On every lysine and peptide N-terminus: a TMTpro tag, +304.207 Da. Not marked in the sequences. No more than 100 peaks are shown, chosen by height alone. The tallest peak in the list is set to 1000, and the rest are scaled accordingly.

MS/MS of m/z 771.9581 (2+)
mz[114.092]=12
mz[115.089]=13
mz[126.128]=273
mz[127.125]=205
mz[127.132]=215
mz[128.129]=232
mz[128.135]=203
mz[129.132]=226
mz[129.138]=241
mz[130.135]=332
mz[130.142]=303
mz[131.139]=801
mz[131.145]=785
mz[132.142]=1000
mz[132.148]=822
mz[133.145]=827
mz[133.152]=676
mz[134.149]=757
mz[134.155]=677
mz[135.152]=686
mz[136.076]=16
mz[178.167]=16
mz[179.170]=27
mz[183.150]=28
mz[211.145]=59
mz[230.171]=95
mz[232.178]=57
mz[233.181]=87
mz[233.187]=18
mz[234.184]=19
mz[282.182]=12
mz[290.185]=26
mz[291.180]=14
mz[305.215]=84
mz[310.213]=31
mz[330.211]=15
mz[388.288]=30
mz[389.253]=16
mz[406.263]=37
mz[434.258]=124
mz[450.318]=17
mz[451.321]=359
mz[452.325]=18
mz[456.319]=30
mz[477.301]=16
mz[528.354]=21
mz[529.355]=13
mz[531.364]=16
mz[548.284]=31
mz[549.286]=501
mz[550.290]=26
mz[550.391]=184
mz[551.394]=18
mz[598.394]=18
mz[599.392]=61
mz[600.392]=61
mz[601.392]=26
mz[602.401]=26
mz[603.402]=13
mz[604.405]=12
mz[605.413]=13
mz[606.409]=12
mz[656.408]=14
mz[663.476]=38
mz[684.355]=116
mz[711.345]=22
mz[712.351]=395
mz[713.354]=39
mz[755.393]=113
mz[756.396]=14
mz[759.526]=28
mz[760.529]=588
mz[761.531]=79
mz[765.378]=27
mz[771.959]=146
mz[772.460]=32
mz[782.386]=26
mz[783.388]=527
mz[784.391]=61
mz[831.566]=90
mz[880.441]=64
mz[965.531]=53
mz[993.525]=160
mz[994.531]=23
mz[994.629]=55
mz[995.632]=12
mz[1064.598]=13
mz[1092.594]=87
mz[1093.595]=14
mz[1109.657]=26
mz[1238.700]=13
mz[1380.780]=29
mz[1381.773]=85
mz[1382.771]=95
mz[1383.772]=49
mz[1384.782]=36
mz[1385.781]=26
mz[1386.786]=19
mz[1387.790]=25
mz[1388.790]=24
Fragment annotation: 451.321 = y(1), 550.391 = y(2), 663.476 = y(3), 760.529 = y(4), 831.566 = y(5), 994.629 = y(6), 1109.657 = y(7), 434.258 = b(1), 549.286 = b(2), 712.351 = b(3), 783.388 = b(4), 880.441 = b(5), 993.525 = b(6), 1092.594 = b(7), 765.378 = b(4)-H2O, 406.263 = a(1), 684.355 = a(3), 755.393 = a(4), 965.531 = a(6), 1064.598 = a(7), 771.959 = p++, 183.150 = PL-CO internal, 211.145 = PL internal, 282.182 = APL internal, 310.213 = PLV internal, 136.076 = immonium Y, 305.215 = whole tag, 126.128 = reporter, 127.125 = reporter, 127.132 = reporter, 128.129 = reporter, 128.135 = reporter, 129.132 = reporter, 129.138 = reporter, 130.135 = reporter, 130.142 = reporter, 131.139 = reporter, 131.145 = reporter, 132.142 = reporter, 132.148 = reporter, 133.145 = reporter, 133.152 = reporter, 134.149 = reporter, 134.155 = reporter, 135.152 = reporter, 452.325 = y(1) isotope, 550.290 = b(2) isotope, 551.394 = y(2) isotope, 713.354 = b(3) isotope, 756.396 = a(4) isotope, 761.531 = y(4) isotope, 772.460 = p++ isotope, 784.391 = b(4) isotope, 994.531 = b(6) isotope, 995.632 = y(6) isotope, 1093.595 = b(7) isotope
Proposed peptides:
* EDYAPLVK - confident
Mods: only the fixed ones | Chemical formula: C59[13C]14H117N11[15N]4O20 | Monoisotopic mass: 1541.8950 Da | Mass error: +4.3 ppm | Share of listed intensity explained: 91% | Bond coverage: 7 of 7 | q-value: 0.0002 | Taxon: Mus musculus | Observed mass: 1541.902 Da | Residues the ladder does not order: none

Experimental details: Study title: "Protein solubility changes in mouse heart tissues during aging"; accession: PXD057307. The sample derives from Mus musculus. The study examines how protein solubility changes in mouse heart tissue with aging, profiling soluble and insoluble protein fractions. Samples from different ages were labeled with 18-plex TMT, pooled and fractionated, so each run holds all conditions. Experimental condition: material: heart tissue; fraction: 31. The enzyme used for digestion was trypsin. Instrument: Q Exactive HF; fragmentation: HCD.